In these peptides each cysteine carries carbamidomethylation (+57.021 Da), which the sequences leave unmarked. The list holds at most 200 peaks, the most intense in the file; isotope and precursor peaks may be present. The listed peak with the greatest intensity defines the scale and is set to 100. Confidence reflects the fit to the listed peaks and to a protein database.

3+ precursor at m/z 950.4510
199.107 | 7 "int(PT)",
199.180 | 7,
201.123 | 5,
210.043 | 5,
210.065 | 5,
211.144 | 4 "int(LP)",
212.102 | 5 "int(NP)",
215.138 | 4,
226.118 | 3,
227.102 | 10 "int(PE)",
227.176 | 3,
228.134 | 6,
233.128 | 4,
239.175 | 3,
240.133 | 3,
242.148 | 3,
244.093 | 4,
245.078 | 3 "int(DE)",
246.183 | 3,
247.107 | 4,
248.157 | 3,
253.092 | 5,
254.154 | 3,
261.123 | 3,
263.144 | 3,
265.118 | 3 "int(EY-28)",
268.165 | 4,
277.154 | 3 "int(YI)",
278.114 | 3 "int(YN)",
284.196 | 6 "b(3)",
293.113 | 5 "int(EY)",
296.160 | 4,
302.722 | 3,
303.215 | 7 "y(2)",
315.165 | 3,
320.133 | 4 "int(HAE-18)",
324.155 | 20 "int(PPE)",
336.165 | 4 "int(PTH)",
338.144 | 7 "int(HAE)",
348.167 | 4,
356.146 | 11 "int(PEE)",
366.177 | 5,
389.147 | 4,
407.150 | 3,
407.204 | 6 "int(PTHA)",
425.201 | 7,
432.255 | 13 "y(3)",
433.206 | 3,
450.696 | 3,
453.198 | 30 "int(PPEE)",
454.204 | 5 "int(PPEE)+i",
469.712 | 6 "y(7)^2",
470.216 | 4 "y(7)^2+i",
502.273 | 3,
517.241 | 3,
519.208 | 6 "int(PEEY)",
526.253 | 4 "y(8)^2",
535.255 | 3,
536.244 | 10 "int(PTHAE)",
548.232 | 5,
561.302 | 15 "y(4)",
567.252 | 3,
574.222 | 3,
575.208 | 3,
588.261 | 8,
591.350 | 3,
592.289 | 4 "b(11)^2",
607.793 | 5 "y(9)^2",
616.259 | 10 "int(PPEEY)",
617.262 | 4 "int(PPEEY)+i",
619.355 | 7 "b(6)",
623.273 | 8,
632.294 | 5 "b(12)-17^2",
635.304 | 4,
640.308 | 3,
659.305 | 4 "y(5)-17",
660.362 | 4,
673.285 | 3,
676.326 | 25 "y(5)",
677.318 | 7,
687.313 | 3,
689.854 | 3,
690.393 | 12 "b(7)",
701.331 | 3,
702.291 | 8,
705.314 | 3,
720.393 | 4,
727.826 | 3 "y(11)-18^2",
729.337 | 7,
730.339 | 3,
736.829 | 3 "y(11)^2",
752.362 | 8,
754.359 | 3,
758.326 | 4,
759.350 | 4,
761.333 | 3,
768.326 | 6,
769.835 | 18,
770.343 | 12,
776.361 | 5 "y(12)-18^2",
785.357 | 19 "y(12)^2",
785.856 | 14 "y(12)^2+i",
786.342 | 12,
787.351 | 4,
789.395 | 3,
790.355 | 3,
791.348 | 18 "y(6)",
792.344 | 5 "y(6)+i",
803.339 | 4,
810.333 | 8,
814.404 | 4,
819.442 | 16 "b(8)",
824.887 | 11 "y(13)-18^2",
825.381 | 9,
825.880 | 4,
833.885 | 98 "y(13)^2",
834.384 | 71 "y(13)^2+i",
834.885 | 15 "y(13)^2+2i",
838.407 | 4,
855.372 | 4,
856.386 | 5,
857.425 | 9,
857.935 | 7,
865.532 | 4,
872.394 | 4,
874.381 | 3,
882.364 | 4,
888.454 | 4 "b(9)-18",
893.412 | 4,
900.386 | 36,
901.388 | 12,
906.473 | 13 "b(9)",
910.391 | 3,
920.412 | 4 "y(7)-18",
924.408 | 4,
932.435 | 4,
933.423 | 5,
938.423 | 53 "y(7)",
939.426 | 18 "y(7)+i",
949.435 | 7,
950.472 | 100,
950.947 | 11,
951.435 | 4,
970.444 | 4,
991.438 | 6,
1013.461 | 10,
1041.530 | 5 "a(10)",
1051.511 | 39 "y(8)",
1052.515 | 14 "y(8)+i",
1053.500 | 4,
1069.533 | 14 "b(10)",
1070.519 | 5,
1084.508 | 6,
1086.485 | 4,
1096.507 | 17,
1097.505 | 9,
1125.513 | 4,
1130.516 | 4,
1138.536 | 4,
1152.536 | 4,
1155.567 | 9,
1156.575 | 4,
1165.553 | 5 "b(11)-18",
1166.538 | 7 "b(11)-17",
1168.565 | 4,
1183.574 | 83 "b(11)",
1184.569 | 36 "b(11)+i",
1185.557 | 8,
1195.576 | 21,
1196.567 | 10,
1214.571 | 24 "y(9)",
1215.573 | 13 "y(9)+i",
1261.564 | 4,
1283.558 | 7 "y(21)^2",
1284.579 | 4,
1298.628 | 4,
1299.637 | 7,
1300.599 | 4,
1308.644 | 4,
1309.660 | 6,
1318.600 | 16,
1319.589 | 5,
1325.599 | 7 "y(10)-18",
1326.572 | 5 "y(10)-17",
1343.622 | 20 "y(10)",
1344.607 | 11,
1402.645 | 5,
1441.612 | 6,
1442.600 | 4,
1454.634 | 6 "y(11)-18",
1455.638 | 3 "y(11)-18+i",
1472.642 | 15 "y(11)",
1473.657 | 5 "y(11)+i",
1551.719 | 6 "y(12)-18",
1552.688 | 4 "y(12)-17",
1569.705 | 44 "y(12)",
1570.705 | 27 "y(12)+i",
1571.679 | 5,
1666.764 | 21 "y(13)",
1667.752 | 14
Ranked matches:
#1 VALPTHAESYNPPEEYIFDDEERK (99%)
Bonds covered: 18 of 23
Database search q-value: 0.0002
Protein match: Ribosome biogenesis protein BOP1 homolog (Y48B6A.1, Q9U2A9)
Protein's organism: Caenorhabditis elegans
Neutral mass: 2848.331 Da
Order taken from the database: V1-L3, P4-H6, R23-K24

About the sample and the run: The study covers Caenorhabditis elegans and Homo sapiens. Protease used: trypsin. Instrument = Q Exactive HF; fragmentation = HCD.